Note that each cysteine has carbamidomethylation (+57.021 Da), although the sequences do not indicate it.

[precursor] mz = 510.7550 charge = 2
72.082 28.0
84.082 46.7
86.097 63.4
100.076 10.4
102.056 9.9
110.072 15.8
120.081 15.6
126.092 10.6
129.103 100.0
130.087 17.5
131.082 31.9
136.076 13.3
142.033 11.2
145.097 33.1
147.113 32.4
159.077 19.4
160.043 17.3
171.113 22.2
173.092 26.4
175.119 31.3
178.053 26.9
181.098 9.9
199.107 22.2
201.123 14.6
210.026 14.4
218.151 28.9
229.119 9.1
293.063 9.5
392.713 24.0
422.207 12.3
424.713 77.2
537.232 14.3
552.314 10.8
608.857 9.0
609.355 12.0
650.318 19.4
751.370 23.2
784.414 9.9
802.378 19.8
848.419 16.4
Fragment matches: y_1 +K (147.113), y_4 +GAM(ox) (422.207), y_5 +D (537.232), y_6 +L (650.318), y_7 +T (751.370), y_8 +P (848.419), y_8(2+) (424.713), b_2 +AT (173.092), y_1-H2O (129.103), y_1-NH3 (130.087), y_8-CH4SO(2+) (392.713), a_2 (145.097), immonium K-NH3 (84.082), immonium L/I (86.097)
Possible identities: {"ATPTLDGAM(ox)K": "confident"}
Modifications: oxidation on M9; Molecular formula: C42H73N11O16S; Theoretical neutral mass: 1019.4957 Da; Error: -0.3 ppm; Matched intensity: 54%; Bonds covered: 6 of 9; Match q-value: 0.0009; Organism: Ectocarpus siliculosus; Precursor neutral mass: 1019.495 Da

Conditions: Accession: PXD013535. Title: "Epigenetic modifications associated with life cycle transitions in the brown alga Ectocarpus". This one is from Ectocarpus siliculosus. Recorded for this sample: strain: Ec32; material: histones from isolated nuclei; extract: acid-extracted histones, SDS-PAGE gel band, protease digest. For digestion, trypsin was used. MS2 spectra: HCD, acquired on Q Exactive HF-X.